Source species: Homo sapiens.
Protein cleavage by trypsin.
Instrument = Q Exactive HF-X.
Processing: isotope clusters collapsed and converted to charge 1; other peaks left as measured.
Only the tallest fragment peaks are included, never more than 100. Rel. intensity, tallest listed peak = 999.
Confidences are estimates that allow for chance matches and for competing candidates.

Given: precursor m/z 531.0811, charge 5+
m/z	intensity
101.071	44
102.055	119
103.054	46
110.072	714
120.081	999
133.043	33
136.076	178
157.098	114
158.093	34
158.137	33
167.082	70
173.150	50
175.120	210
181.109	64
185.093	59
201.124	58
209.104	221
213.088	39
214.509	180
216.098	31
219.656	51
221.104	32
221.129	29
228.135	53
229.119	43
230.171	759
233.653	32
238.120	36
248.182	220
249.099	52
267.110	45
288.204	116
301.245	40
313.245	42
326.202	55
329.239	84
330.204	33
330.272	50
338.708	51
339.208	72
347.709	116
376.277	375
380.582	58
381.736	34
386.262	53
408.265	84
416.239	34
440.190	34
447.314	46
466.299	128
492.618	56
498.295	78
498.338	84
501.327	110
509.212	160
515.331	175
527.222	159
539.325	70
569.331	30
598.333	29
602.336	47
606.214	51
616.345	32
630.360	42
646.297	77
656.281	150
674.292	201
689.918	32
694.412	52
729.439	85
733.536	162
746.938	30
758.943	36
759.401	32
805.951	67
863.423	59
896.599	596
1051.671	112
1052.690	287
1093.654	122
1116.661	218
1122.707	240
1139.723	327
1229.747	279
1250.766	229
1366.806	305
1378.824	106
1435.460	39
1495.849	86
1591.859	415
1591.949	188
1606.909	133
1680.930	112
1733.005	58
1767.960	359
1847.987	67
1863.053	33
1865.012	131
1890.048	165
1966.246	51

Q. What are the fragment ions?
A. 175.12 (y1 +R), 288.20 (y2 +L), 515.33 (y4 +LN), 630.36 (y5 +D), 759.40 (y6 +E), 1116.66 (y7 +K(+229.16)), 1229.75 (y8 +L), 1366.81 (y9 +H), 1495.85 (y10 +E), 1680.93 (y12 +AN), 1767.96 (y13 +S), 1865.01 (y14 +P), 209.10 (b2 +HA), 440.19 (b5 +SSG), 527.22 (b6 +S), 674.29 (b7 +F), 158.09 (y1-NH3), 1847.99 (y14-NH3), 509.21 (b6-H2O), 656.28 (b7-H2O), 181.11 (a2), 646.30 (a7), 157.10 (int PS-CO), 167.08 (int PS-H2O), 185.09 (int PS), 201.12 (int DL-CO), 228.14 (int LN), 229.12 (int DL), 249.10 (int EH-H2O), 267.11 (int EH), 602.34 (int K(+229.16)ED), 102.06 (imm E), 110.07 (imm H), 120.08 (imm F), 230.17 (intact tag)

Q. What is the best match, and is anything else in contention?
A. HASSGSFLPSANEHLK(+229.16)EDLNLR (very strong)

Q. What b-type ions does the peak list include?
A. b2, b5, b6 and b7.

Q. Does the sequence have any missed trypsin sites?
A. Count: 1. Location: after K16.

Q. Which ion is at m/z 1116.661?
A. m/z 1116.661 is labelled y7, which refers to the last 7 residues (KEDLNLR), charge 1+.

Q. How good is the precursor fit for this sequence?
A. Theoretical m/z 531.0806; mass error +0.9 ppm.